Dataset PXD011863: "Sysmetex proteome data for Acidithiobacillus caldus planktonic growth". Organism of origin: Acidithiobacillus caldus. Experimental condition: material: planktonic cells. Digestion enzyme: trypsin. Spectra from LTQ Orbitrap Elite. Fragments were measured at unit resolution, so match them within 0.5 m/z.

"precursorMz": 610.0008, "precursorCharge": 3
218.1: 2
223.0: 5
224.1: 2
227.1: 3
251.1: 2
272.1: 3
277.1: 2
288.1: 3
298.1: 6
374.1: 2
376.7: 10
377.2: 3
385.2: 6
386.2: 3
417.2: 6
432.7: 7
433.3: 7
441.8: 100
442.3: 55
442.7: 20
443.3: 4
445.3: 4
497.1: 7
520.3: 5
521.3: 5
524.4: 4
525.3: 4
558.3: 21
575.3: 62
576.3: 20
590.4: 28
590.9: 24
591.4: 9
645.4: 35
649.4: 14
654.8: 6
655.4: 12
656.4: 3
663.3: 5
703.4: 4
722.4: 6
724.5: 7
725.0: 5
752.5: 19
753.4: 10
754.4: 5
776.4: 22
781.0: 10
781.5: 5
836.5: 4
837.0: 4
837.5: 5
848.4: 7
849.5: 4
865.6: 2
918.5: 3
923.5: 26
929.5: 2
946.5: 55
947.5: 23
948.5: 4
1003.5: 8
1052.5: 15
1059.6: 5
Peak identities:
y2 +PR: 272.1
y7^2+: 441.8
y10^2+ +PAE: 590.4
y11^2+ +E: 654.8
b2 +SY: 251.1
b4 +LR: 520.3
b5 +E: 649.4
b8 +PAE: 946.5
b9 +L: 1059.6
b12^2+ +PMR: 722.4
y4-NH3: 524.4
y6-NH3: 752.5
a2: 223.0
y6-NH3 isotope: 753.4
b8 isotope: 947.5
Call: SYLREPAELPMRLPR (99%)
PTMs: none; Formula: C81H134N24O22S; Calculated monoisotopic mass: 1826.9825 Da; Precursor mass error: -1.1 ppm; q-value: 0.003; Precursor neutral mass: 1826.981 Da